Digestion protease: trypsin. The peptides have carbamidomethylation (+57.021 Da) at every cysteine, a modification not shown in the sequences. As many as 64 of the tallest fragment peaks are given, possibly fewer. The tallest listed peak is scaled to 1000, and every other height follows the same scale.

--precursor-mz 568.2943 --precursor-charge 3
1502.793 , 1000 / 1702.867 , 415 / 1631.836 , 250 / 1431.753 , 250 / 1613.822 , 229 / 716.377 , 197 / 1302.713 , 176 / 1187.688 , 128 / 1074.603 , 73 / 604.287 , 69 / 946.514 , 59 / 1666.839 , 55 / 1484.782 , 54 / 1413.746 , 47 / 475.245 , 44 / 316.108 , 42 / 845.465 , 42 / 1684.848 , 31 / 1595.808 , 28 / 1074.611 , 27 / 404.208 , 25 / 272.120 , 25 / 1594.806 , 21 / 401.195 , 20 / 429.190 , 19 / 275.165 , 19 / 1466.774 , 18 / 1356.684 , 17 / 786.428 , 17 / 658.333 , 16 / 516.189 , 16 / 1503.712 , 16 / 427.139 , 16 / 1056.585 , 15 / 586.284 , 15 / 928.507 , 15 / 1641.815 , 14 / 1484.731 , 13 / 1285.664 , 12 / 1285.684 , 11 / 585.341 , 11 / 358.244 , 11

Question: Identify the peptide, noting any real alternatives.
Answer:
1) AEAEDIKTKLEAEGAK | 0.99

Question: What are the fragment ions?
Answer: 272.120 b3, 275.165 y3, 316.108 int. AED, 358.244 int. KTK, 404.208 y4, 429.190 int. AEDI, 475.245 y5, 516.189 b5, 585.341 y11-18(2+), 586.284 y6-18, 604.287 y6, 716.377 y13(2+), 845.465 y8, 928.507 y9-18, 946.514 y9, 1056.585 y10-18, 1074.611 y10, 1187.688 y11, 1285.684 y12-17, 1302.713 y12, 1413.746 y13-18, 1431.753 y13, 1484.782 y14-18, 1502.793 y14, 1613.822 y15-18, 1631.836 y15, 1702.867 precursor

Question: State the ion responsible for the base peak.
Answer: At m/z 1502.793: y14, corresponding to the last 14 residues (AEDIKTKLEAEGAK), charge 1+.

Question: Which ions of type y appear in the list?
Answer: y3, y4, y5, y6, y8, y9, y10, y11, y12, y13, y14 and y15.

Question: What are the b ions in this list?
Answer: b3 and b5.